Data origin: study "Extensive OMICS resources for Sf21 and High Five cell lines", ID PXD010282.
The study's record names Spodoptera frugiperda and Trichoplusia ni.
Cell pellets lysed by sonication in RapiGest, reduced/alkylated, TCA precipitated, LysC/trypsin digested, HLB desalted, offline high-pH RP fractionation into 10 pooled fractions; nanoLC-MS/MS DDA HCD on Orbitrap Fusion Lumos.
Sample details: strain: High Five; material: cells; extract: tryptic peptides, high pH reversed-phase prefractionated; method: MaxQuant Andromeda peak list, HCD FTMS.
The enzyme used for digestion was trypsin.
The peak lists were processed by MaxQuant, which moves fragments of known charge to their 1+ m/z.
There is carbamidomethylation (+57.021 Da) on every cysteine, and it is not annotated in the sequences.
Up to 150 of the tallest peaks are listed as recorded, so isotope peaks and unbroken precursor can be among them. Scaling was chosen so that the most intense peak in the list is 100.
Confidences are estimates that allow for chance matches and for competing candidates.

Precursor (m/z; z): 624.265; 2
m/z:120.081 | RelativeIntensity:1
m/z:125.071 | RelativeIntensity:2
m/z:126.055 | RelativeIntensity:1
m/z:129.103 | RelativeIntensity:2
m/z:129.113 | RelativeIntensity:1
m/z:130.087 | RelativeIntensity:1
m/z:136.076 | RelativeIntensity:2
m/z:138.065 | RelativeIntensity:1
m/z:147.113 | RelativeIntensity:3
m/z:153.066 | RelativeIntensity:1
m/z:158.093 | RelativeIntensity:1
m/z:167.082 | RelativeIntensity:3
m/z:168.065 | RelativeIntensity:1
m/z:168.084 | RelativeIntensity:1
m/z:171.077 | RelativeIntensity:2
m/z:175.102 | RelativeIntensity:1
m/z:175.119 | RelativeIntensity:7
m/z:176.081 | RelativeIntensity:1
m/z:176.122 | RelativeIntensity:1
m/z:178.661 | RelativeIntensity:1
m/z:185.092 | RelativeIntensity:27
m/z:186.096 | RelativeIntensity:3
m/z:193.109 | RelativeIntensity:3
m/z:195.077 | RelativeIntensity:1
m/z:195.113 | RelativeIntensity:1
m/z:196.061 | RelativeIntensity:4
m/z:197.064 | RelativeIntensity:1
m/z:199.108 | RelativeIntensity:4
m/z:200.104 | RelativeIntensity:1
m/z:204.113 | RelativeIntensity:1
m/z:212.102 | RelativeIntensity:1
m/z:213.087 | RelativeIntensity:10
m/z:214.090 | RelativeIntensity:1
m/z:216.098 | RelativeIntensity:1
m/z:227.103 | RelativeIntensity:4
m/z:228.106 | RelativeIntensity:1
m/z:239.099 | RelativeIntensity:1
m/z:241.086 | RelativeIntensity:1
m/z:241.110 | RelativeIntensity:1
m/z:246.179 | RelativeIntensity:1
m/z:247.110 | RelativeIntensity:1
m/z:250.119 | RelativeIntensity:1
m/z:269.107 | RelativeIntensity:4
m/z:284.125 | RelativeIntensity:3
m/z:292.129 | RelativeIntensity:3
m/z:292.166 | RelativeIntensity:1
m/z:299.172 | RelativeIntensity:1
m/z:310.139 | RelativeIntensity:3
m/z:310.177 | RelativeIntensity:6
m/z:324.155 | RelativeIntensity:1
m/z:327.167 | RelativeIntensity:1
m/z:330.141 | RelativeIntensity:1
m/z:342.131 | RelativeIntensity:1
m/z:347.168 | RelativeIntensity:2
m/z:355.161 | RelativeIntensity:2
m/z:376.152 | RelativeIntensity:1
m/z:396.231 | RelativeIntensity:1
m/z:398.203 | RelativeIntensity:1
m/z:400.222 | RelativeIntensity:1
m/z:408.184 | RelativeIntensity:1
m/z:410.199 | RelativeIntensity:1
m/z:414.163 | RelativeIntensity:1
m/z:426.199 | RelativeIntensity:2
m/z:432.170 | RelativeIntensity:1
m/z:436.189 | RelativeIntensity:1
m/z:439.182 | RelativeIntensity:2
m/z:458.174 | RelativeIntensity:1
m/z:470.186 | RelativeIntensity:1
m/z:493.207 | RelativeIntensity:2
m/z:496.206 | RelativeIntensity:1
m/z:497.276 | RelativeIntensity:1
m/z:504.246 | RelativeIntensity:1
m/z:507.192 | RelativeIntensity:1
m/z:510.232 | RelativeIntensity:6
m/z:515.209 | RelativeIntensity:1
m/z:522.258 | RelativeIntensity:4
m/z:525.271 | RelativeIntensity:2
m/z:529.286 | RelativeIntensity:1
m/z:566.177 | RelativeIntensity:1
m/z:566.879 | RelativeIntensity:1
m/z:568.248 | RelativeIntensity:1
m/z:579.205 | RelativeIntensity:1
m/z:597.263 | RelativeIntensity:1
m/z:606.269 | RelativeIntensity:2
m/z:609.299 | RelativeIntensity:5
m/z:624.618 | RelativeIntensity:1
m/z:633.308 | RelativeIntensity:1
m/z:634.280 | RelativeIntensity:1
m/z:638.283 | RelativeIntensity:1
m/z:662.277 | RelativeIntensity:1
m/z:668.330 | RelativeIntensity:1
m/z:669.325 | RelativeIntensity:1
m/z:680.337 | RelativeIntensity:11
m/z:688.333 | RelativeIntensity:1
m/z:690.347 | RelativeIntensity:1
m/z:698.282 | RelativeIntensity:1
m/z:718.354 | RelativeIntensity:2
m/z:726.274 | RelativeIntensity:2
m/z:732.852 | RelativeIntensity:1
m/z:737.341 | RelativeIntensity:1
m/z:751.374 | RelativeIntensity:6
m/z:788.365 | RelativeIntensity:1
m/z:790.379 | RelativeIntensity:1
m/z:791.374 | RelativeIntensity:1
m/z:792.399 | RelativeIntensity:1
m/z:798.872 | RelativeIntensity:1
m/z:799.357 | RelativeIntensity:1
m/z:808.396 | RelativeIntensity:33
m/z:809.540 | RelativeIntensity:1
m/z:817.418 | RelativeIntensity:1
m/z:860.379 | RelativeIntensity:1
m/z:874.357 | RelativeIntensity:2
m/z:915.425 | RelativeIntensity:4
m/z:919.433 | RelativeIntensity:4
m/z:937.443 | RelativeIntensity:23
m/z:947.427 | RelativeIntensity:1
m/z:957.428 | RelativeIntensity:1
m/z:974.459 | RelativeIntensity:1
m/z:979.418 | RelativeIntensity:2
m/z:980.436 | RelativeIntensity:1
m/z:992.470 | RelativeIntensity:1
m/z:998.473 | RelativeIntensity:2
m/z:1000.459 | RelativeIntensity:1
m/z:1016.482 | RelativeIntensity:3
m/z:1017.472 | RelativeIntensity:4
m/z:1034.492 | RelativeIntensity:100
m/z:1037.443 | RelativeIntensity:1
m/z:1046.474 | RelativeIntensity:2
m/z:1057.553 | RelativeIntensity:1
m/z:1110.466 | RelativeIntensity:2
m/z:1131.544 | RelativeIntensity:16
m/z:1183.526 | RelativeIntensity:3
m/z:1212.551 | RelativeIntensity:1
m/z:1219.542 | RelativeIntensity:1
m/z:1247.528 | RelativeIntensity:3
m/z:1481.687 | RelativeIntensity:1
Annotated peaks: 147.113 is y1, 310.177 is y2, 522.258 is y4, 669.325 is y5, 979.418 is y7, 1110.466 is y8, 269.107 is b2, 432.170 is b3, 579.205 is b4, 726.274 is b5, 129.103 is y1-H2O, 130.087 is y1-NH3, 292.166 is y2-H2O, 504.246 is y4-H2O, 915.425 is y7-CH4SO, 414.163 is b3-H2O, 515.209 is b4-CH4SO, 662.277 is b5-CH4SO, 874.357 is b7-CH4SO, 241.110 is a2, 698.282 is a5, 1247.528 is p, 120.081 is immonium F, 136.076 is immonium Y
Peptide matches: {"HMYM(ox)FPDYK": "90%"}
Chemical formula: C58H78N12O15S2
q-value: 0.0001
Residues the ladder does not order: P6-D7